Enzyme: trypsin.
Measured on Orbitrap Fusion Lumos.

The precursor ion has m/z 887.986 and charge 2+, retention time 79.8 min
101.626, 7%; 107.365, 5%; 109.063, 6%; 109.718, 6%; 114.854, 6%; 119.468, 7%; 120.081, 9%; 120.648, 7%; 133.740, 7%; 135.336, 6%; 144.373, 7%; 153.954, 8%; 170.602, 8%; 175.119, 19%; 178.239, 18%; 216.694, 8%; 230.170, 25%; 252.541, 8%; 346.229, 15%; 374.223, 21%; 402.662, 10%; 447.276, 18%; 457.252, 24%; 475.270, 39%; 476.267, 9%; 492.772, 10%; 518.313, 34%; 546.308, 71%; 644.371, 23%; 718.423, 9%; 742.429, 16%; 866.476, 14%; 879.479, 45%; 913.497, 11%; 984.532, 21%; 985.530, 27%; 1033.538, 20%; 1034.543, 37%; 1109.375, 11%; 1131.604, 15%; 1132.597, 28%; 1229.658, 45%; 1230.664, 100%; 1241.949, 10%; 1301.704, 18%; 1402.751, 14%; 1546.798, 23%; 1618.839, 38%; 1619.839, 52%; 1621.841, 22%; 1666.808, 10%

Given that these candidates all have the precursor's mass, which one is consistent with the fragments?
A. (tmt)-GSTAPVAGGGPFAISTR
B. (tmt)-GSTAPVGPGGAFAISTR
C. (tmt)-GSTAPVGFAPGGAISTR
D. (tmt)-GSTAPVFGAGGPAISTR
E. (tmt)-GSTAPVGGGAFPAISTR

E fits best.

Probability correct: 99%
Peak identities:
mz,ion
120.081,immonium F
175.119,y1
230.170,intact tag
346.229,a2
374.223,b2
447.276,a3
475.270,b3
518.313,a4
546.308,b4
644.371,y6
742.429,b6
879.479,precursor-NH3++
913.497,b9
984.532,b10
1033.538,y11
1131.604,b11
1132.597,y12
1229.658,y13